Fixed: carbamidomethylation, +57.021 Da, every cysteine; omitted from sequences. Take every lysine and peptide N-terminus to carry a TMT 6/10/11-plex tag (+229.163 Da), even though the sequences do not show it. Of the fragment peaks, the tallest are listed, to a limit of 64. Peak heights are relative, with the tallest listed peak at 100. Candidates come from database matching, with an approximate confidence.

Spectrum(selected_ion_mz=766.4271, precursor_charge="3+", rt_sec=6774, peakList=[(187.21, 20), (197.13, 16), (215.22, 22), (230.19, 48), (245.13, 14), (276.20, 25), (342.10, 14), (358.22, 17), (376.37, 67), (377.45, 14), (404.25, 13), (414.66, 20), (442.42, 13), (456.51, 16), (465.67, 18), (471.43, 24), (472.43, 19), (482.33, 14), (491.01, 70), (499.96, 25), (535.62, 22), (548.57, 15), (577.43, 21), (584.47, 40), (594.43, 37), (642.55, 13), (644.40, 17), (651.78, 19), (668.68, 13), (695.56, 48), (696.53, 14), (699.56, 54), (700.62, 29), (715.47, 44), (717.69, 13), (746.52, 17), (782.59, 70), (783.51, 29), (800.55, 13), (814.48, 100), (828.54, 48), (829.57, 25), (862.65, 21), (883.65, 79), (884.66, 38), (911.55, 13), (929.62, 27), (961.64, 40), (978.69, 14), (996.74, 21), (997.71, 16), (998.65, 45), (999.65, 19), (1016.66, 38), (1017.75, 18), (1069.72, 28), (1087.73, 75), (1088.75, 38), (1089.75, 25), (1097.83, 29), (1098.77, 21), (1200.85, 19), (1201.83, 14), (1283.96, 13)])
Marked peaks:
376.37  y1+
594.43  y2+
695.56  y3+
782.59  y4+
883.65  y5+
442.42  y5++
996.74  y6+
1097.83  y7+
471.43  b2+
584.47  b3+
699.56  b4+
828.54  b5+
929.62  b6+
1016.66  b7+
1087.73  b8+
1200.85  b9+
651.78  b10++
961.64  b15++
577.43  y2-NH3+
978.69  y6-H2O+
911.55  b6-H2O+
998.65  b7-H2O+
1069.72  b8-H2O+
535.62  b8-H2O++
642.55  b10-H2O++
377.45  y1+ iso1
696.53  y3+ iso1
700.62  b4+ iso1
783.51  y4+ iso1
829.57  b5+ iso1
884.66  y5+ iso1
997.71  y6+ iso1
1017.75  b7+ iso1
1088.75  b8+ iso1
1098.77  y7+ iso1
1201.83  b9+ iso1
Proposed sequence: QLLDETSAITLTSTW[+31.9898]K (good, 90%)
Modified residues: dioxidation on W15
Calculated mass: 2296.2568 Da
Precursor error: +1.2 ppm
Share of listed intensity explained: 63%
Bond coverage: 14 of 15
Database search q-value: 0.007
Observed mass: 2296.259 Da

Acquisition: The analysed material came from Homo sapiens. Digestion of the proteins employed trypsin. For these measurements the instrument was Orbitrap Fusion and fragmentation was done by HCD. Fragments were measured at unit resolution, so match them within 0.5 m/z.